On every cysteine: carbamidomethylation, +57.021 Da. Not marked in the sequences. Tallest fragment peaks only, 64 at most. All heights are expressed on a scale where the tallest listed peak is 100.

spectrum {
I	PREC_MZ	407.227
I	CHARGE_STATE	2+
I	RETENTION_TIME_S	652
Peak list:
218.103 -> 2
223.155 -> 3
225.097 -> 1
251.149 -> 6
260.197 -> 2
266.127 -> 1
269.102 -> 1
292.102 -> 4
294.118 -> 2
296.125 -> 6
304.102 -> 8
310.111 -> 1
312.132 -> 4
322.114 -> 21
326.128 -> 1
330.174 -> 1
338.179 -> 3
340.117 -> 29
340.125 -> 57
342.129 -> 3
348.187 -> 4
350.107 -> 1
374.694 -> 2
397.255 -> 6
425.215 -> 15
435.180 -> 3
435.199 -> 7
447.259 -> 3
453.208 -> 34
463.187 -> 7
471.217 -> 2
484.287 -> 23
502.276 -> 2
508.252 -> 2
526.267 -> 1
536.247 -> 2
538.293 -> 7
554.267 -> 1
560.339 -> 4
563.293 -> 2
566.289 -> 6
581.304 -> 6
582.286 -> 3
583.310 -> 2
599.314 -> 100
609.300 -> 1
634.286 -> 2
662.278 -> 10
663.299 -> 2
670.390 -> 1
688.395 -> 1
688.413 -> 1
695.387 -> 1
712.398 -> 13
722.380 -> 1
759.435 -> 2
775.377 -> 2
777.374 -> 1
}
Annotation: 260.197 [y2]; 322.114 [DSH-H2O internal]; 340.125 [DSH internal]; 348.187 [y6-NH3++]; 397.255 [y3]; 453.208 [IDSH internal]; 484.287 [y4]; 536.247 [b5-H2O]; 581.304 [y5-H2O]; 582.286 [y5-NH3]; 599.314 [y5]; 712.398 [y6]
Proposed peptide: TIDSHIK
Probability: 99%
Modified residues: none
Molecular formula: C35H60N10O12
Monoisotopic mass: 812.4392 Da
Backbone bonds with an ion: 5 of 6
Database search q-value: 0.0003
Organism: Caulobacter vibrioides
Probably co-isolated: HMGHAGAIVSGGK (3+, m/z 407.88): 326.128 [b3]; 447.259 [y5]; 463.187 [b4]; 560.339 [y6]; 662.278 [b7]; 688.395 [y8]; 759.435 [y9]

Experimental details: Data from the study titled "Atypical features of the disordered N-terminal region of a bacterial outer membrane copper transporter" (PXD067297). Organism(s): Caulobacter vibrioides NA1000. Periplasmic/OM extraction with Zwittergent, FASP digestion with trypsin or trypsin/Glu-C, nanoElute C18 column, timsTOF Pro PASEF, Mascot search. Experimental condition: strain: NA1000; medium: PYE. The sample was digested using trypsin. MS/MS acquired on timsTOF Pro.